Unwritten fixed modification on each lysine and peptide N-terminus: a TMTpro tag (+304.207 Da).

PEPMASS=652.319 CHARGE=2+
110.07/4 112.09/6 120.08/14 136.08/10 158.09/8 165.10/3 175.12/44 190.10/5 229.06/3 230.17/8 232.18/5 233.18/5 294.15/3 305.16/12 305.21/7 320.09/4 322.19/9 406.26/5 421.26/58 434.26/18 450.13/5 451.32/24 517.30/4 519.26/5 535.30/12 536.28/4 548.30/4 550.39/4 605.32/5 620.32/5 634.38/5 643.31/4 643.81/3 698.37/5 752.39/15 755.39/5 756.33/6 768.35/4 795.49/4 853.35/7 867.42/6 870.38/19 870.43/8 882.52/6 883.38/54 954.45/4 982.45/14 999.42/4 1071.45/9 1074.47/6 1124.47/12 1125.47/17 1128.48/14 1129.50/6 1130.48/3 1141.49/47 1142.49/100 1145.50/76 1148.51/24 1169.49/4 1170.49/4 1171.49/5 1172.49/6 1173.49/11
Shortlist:
1) ENGM[Dioxidation]DVFR (90%)
Bonds covered: 7 of 7
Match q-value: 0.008
Neutral mass: 1302.623 Da
Residues whose order the peaks leave open: none
Annotated peaks: 112.09 -> R-NH3 immonium, 120.08 -> F immonium, 158.09 -> y(1)-NH3, 175.12 -> y(1), 305.16 -> y(2)-NH3, 305.21 -> intact tag, 322.19 -> y(2), 406.26 -> a(1), 421.26 -> y(3), 434.26 -> b(1), 450.13 -> int(NGM[Dioxidation]D), 519.26 -> y(4)-NH3, 536.28 -> y(4), 548.30 -> b(2), 605.32 -> b(3), 643.31 -> p-H2O++, 643.81 -> p-NH3++, 756.33 -> y(6), 768.35 -> b(4), 853.35 -> y(7)-NH3, 870.38 -> y(7), 883.38 -> b(5), 954.45 -> a(6), 982.45 -> b(6)

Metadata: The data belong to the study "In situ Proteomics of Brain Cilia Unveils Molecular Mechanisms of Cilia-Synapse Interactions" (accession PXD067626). Sample organism: Mus musculus. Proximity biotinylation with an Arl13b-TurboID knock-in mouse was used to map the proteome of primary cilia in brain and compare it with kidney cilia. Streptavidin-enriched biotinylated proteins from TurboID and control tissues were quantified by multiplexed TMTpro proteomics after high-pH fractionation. Experimental condition: extract: streptavidin-enriched biotinylated proteins; fraction: fraction 3. The proteins underwent trypsin digestion. Precursor fragmentation: HCD.